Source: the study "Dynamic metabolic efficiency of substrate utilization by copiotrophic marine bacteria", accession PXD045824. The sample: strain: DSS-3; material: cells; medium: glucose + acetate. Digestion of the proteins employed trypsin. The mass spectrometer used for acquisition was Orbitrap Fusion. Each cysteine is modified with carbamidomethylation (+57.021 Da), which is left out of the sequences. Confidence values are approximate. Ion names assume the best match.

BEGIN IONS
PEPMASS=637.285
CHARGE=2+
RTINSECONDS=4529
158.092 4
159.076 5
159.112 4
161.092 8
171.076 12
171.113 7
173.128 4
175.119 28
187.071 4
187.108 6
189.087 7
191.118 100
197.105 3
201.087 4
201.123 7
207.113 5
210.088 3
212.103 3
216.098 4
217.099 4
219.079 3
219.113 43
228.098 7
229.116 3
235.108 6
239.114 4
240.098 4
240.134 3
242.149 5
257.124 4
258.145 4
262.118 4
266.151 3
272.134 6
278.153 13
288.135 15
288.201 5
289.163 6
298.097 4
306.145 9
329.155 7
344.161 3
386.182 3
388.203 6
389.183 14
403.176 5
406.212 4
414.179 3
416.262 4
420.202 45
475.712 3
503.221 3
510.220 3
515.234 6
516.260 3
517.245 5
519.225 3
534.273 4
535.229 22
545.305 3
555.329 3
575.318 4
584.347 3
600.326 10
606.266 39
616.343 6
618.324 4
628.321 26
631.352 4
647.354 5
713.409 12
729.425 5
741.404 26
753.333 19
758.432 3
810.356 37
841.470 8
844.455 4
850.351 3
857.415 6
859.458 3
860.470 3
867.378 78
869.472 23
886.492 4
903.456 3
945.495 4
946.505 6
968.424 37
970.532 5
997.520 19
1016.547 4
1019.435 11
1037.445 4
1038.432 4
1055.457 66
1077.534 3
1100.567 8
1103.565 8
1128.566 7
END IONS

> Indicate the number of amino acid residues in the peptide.
Length: 12 residues.

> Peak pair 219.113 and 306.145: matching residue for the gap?
The gap equals 87.032 and corresponds to serine (S), which has a residue mass of 87.032.

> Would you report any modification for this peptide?
No, there is none to report.

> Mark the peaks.
  158.092 y1-NH3
  159.076 internal-TG
  161.092 internal-ST-CO
  171.076 internal-ST-H2O
  175.119 y1
  187.071 internal-AD
  189.087 internal-ST
  191.118 a2
  207.113 internal-FS-CO
  216.098 internal-TGG
  217.099 internal-FS-H2O
  219.113 b2
  235.108 internal-FS
  262.118 internal-GGF
  272.134 y2-NH3
  278.153 a3
  288.135 b3-H2O
  289.163 y2
  306.145 b3
  389.183 b4-H2O
  403.176 y3-NH3
  420.202 y3
  475.712 y9-H2O++
  503.221 b6-H2O
  519.225 y10-H2O++
  535.229 y4
  606.266 y5
  753.333 y6
  810.356 y7
  850.351 y8-NH3
  867.378 y8
  968.424 y9
  1037.445 y10-H2O
  1038.432 y10-NH3
  1055.457 y10

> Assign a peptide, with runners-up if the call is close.
  AFSTGGFADMNR (confidence 99%)
Looks chimeric with: GRDWIIQQMK (2+, m/z 637.84): b3 329.155, y3 406.212, b4 515.234, y4 534.273, b5 628.321, y5 647.354, b6 741.404, b8 997.520, b9 1128.566